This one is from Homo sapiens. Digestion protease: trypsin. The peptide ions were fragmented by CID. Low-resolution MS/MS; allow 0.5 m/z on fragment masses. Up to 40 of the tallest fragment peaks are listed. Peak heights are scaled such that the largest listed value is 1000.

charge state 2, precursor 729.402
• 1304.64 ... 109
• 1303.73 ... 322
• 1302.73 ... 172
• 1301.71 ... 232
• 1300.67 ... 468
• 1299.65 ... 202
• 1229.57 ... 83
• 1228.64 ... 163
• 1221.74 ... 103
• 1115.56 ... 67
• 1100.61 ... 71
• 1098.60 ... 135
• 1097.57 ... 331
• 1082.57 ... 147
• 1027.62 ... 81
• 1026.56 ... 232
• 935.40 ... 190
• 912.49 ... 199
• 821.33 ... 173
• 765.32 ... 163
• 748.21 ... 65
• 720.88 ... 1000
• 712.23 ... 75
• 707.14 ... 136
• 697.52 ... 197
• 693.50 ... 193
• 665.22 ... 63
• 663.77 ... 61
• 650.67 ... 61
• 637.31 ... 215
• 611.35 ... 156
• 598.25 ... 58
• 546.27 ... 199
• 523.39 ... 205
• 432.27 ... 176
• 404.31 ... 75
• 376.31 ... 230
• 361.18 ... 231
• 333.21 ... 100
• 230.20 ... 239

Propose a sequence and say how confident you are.
(+229.16)-MANFQNFK(+229.16) [99%]

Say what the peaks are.
ion	m/z
y1	376.31
y2	523.39
y3	637.31
y4	765.32
y5	912.49
y6	1026.56
y7	1097.57
b1	361.18
b2	432.27
b3	546.27
b5	821.33
b6	935.40
b7	1082.57
a1	333.21
a2	404.31
a4	665.22
y6 13C	1027.62
y7 13C	1098.60